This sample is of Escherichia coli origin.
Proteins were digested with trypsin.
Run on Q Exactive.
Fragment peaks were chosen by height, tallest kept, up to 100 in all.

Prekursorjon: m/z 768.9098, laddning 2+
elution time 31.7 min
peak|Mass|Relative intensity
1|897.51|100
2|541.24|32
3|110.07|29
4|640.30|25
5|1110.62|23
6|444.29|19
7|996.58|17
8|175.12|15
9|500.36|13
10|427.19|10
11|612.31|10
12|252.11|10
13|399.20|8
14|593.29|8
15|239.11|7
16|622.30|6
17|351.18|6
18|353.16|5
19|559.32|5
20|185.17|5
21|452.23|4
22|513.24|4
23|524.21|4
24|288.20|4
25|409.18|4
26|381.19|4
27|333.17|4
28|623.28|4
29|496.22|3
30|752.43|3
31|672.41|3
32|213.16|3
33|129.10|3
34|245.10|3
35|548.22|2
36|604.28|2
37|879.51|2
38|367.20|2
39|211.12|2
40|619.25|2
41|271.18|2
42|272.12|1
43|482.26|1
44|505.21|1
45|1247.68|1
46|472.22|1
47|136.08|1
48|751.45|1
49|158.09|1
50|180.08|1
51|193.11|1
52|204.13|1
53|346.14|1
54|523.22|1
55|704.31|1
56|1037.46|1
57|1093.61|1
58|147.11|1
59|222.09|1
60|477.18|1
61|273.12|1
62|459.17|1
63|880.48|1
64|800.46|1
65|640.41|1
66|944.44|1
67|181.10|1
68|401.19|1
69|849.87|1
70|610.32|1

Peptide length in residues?
The peptide has 14 residues.

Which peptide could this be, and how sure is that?
STTHNVPQGDLVLR
Estimated probability: 0.99

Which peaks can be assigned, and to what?
m/z 897.51: y8
m/z 541.24: b5
m/z 110.07: immonium H
m/z 640.30: b6
m/z 1110.62: y10
m/z 996.58: y9
m/z 175.12: y1
m/z 500.36: y4
m/z 427.19: b4
m/z 612.31: a6
m/z 252.11: internal HN
m/z 399.20: a4
m/z 239.11: internal TH
m/z 622.30: b6-H2O
m/z 351.18: internal HNV
m/z 353.16: internal THN
m/z 185.17: internal LV-CO
m/z 452.23: internal THNV
m/z 513.24: a5
m/z 524.21: b5-NH3
m/z 288.20: y2
m/z 409.18: b4-H2O
m/z 623.28: b6-NH3
m/z 672.41: y6
m/z 213.16: internal LV
m/z 879.51: y8-H2O
m/z 211.12: internal TH-CO
m/z 271.18: y2-NH3
m/z 272.12: b3-H2O
m/z 1247.68: y11
m/z 158.09: y1-NH3
m/z 523.22: b5-H2O
m/z 1037.46: b10
m/z 1093.61: y10-NH3
m/z 880.48: y8-NH3
m/z 800.46: y7
m/z 610.32: internal PQGDLV

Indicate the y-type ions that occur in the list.
y1, y2, y4, y6, y7, y8, y9, y10 and y11.

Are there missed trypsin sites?
No missed cleavages.

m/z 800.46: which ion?
m/z 800.46, ion y7, the last 7 residues (QGDLVLR), charge 1+.

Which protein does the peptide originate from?
Acyl-CoA thioester hydrolase YciA (yciA, P0A8Z0), residues 2 to 15.